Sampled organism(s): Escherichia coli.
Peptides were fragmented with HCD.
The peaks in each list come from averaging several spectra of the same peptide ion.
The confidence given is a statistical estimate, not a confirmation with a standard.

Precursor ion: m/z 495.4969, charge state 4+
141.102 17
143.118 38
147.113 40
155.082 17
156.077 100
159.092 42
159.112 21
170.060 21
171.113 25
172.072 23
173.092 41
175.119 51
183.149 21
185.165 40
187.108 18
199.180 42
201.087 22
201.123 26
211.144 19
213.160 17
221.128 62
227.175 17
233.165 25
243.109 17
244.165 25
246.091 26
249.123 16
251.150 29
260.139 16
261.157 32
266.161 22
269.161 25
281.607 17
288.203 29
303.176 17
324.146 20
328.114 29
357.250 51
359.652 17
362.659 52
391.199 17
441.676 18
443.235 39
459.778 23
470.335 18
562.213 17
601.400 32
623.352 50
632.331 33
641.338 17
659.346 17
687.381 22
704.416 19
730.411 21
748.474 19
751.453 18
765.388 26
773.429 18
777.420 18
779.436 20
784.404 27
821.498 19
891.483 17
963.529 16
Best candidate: TPDDSFLEWHKPASVLH (90%)
Modified residues: none
Theoretical neutral mass: 1977.9585 Da
Bond coverage: 4 of 16
Protein match: Bifunctional polymyxin resistance protein ArnA (arnA, P77398)
Location: 202-218
Annotated peaks:
141.102 17 unknown
143.118 38 unknown
147.113 40 unknown
155.082 17 unknown
156.077 100 y1
159.092 42 W immonium
159.112 21 unknown
170.060 21 unknown
171.113 25 a2
172.072 23 unknown
173.092 41 unknown
175.119 51 unknown
183.149 21 unknown
185.165 40 unknown
187.108 18 unknown
199.180 42 unknown
201.087 22 unknown
201.123 26 unknown
211.144 19 unknown
213.160 17 unknown
221.128 62 unknown
227.175 17 unknown
233.165 25 unknown
243.109 17 unknown
244.165 25 unknown
246.091 26 unknown
249.123 16 unknown
251.150 29 y2-H2O
260.139 16 unknown
261.157 32 unknown
266.161 22 unknown
269.161 25 y2
281.607 17 unknown
288.203 29 unknown
303.176 17 y6-H2O++
324.146 20 unknown
328.114 29 unknown
357.250 51 unknown
359.652 17 unknown
362.659 52 unknown
391.199 17 unknown
441.676 18 unknown
443.235 39 unknown
459.778 23 unknown
470.335 18 unknown
562.213 17 unknown
601.400 32 unknown
623.352 50 y6
632.331 33 unknown
641.338 17 unknown
659.346 17 unknown
687.381 22 unknown
704.416 19 unknown
730.411 21 unknown
748.474 19 unknown
751.453 18 y7
765.388 26 unknown
773.429 18 unknown
777.420 18 unknown
779.436 20 unknown
784.404 27 unknown
821.498 19 unknown
891.483 17 unknown
963.529 16 unknown